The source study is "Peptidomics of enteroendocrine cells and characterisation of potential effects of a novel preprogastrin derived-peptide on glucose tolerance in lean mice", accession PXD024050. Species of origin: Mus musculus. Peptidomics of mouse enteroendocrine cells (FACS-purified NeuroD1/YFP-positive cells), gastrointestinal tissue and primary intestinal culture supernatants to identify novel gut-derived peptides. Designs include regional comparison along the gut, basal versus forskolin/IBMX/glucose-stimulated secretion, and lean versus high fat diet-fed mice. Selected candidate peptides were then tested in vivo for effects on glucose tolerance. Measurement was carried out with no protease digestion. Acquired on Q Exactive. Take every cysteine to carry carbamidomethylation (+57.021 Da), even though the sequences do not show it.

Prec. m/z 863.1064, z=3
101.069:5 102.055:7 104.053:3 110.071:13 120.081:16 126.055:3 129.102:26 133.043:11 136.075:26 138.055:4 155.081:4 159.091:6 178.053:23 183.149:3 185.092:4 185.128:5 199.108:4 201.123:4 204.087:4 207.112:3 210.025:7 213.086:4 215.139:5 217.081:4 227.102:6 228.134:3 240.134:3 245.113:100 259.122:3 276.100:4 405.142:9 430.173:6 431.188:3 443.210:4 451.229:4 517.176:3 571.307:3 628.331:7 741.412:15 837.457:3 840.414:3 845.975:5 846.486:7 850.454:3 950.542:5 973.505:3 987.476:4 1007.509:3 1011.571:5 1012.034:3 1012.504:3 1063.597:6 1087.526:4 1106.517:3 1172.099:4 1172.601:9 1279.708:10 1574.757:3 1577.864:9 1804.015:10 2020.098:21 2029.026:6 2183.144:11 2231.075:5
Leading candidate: LAEEKGIPAGNIREVLITDYCPE
Probability: 99%
Also possible: nothing close
Molecular formula: C113H183N29O38S | Monoisotopic mass: 2586.3000 Da | Matched intensity: 54% | Bonds covered: 11 of 22 | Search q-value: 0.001 | Protein: Odorant-binding protein 1a (Obp1a, Q9D3H2) | Order taken from the database: L1-A2, P8-V15, T18-D19, P22-E23
Labelled peaks: 245.113 [y2] | 136.075 [Y immonium] | 2020.098 [b19] | 741.412 [b7] | 2183.144 [b20] | 133.043 [C(cam) immonium] | 1804.015 [b17] | 405.142 [y3] | 1577.864 [b15] | 1172.601 [b21++ 13C] | 102.055 [E immonium] | 628.331 [b6] | 227.102 [y2-H2O] | 215.139 [internal IT] | 845.975 [b16++] | 185.128 [b2] | 443.210 [b4] | 217.081 [internal TD] | 1172.099 [b21++] | 837.457 [b16-NH3++] | 571.307 [b5] | 228.134 [internal NI]